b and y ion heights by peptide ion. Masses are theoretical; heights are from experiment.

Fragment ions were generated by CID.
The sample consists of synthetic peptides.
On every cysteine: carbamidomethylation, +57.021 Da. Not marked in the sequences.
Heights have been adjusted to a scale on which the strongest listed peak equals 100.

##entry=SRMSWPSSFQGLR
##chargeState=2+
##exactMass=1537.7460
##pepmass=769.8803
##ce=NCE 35
m/z;intensidad;asignación
244.1404;4;b2
345.2245;5;y3
375.1809;4;b3
446.2378;4;y8++
462.2129;5;b4
473.2831;5;y4
539.2775;2;y9++
620.3515;13;y5
626.2824;4;b11++
648.2922;27;b5
707.3835;7;y6
726.3643;7;y12++
745.3450;4;b6
794.4155;5;y7
832.3770;5;b7
891.4683;100;y8
919.4091;4;b8
1066.4774;5;b9
1077.5476;15;y9
1164.5796;18;y10
1194.5360;11;b10
1251.5575;5;b11
1295.6201;27;y11
1364.6416;18;b12

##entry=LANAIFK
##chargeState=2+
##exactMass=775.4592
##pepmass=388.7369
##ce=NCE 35
m/z;intensidad;asignación
147.1128;7;y1
185.1284;31;b2
294.1812;7;y2
296.6763;2;y5++
299.1714;4;b3
332.1949;2;y6++
370.2085;20;b4
407.2653;6;y3
478.3024;7;y4
483.2926;6;b5
592.3453;100;y5
630.3610;5;b6
663.3824;25;y6

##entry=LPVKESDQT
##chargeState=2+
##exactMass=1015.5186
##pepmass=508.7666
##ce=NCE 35
m/z;intensidad;asignación
211.1441;9;b2
248.1241;4;y2
310.2125;9;b3
327.6947;2;b6++
363.1510;2;y3
385.2082;7;b7++
403.6982;7;y7++
438.3075;4;b4
449.2375;26;b8++
450.1831;13;y4
452.2245;100;y8++
567.3501;2;b5
579.2256;2;y5
654.3821;5;b6
707.3206;12;y6
769.4091;13;b7
806.3890;20;y7
897.4677;12;b8
903.4418;8;y8

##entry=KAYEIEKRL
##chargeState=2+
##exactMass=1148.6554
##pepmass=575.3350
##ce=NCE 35
m/z;intensidad;asignación
200.1394;8;b2
246.6263;4;b4++
288.2030;11;y2
303.1683;10;b5++
363.2027;7;b3
416.2980;100;y3
475.7689;49;y7++
492.2453;19;b4
509.7876;22;b8++
511.2875;63;y8++
545.3406;34;y4
605.3293;4;b5
658.4246;49;y5
734.3719;45;b6
787.4672;33;y6
862.4669;11;b7
950.5306;56;y7
1021.5677;49;y8

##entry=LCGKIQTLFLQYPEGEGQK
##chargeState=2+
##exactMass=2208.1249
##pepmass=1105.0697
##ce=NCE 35
m/z;intensidad;asignación
332.1928;6;y3
459.2384;10;b4
461.2354;2;y4
518.2569;23;y5
572.3225;20;b5
574.7828;2;y10++
587.8363;2;b10++
647.2995;5;y6
648.3170;2;y11++
700.3810;14;b6
704.8590;2;y12++
744.3522;100;y7
781.9236;1;b13++
801.4287;13;b7
846.4449;1;b14++
874.9556;1;b15++
907.4156;88;y8
914.5128;41;b8
940.0016;3;y16++
968.5124;30;y17++
1032.0170;5;b18++
1035.4741;30;y9
1048.5277;4;y18++
1061.5812;36;b9
1148.5582;55;y10
1174.6653;31;b10
1295.6266;69;y11
1302.7239;42;b11
1408.7107;25;y12
1465.7872;55;b12
1509.7584;33;y13
1637.8170;22;y14
1691.8826;8;b14
1750.9010;13;y15
1877.9467;7;b16
1878.9960;12;y16
1934.9680;1;b17

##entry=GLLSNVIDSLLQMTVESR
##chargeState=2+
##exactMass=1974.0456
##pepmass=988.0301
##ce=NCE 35
m/z;intensidad;asignación
371.2289;9;b4
391.1936;35;y3
485.2718;13;b5
490.2620;43;y4
538.7921;17;y9++
582.3081;17;y10++
584.3402;22;b6
591.3097;74;y5
639.8215;9;y11++
696.3636;9;y12++
697.4243;26;b7
722.3502;100;y6
745.8978;17;y13++
802.9193;9;y14++
812.4512;17;b8
846.4352;17;y15++
850.4088;96;y7
899.4833;35;b9
902.9773;61;y16++
959.5193;70;y17++
963.4928;83;y8
1012.5673;26;b10
1076.5769;22;y9
1125.6514;22;b11
1163.6089;35;y10
1253.7100;26;b12
1278.6359;74;y11
1384.7505;39;b13
1391.7198;91;y12
1485.7981;17;b14
1490.7883;13;y13
1584.8666;9;b15
1604.8312;9;y14
1713.9092;13;b16

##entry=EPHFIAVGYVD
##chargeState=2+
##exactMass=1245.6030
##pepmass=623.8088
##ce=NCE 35
m/z;intensidad;asignación
227.1026;1;b2
233.1132;18;y2
396.1765;3;y3
453.1980;15;y4
507.7558;39;b9++
510.7611;2;y9++
511.2299;2;b4
552.2664;13;y5
557.2900;100;b10++
559.2875;4;y10++
695.3511;7;b6
736.3876;1;y7
794.4196;23;b7
851.4410;5;b8
1014.5043;44;b9

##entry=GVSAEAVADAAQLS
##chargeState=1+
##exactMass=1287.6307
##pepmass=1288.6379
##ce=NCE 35
m/z;intensidad;asignación
614.3144;2;b7
675.3308;2;y7
685.3515;3;b8
800.3785;4;b9
871.4156;12;b10
942.4527;23;b11
1070.5112;27;b12
1183.5953;100;b13

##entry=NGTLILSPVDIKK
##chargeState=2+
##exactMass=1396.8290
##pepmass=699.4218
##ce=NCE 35
m/z;intensidad;asignación
273.1194;6;b3
275.2078;6;y2
350.2236;3;y6++
386.2034;10;b4
388.2918;9;y3
499.2875;10;b5
503.3188;6;y4
506.8237;2;y9++
563.3657;11;y10++
602.3872;2;y5
612.3715;8;b6
613.8896;9;y11++
626.3690;2;b12++
642.4003;7;y12++
786.4720;90;y7
895.5247;2;b9
899.5560;100;y8
1010.5517;6;b10
1012.6401;51;y9
1123.6357;6;b11
1125.7241;19;y10
1251.7307;3;b12

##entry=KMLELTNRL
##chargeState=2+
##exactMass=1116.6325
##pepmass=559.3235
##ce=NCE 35
m/z;intensidad;asignación
260.1427;11;b2
288.2030;2;y2
358.7042;3;b6++
373.2268;6;b3
402.2459;10;y3
415.7257;2;b7++
429.7558;14;y7++
493.7762;100;b8++
495.2761;13;y8++
502.2694;50;b4
503.2936;41;y4
615.3535;15;b5
616.3777;29;y5
716.4011;3;b6
745.4203;26;y6
830.4440;2;b7
858.5043;56;y7
986.5452;13;b8
989.5448;41;y8

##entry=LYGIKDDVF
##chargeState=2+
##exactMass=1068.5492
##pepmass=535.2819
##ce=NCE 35
m/z;intensidad;asignación
166.0863;25;y1
265.1547;2;y2
277.1547;26;b2
334.1761;5;b3
403.2082;1;b7++
447.2602;8;b4
452.7424;10;b8++
478.7398;3;y8++
495.2086;1;y4
575.3552;1;b5
623.3035;15;y5
736.3876;3;y6
793.4091;91;y7
805.4091;5;b7
904.4775;100;b8
956.4724;4;y8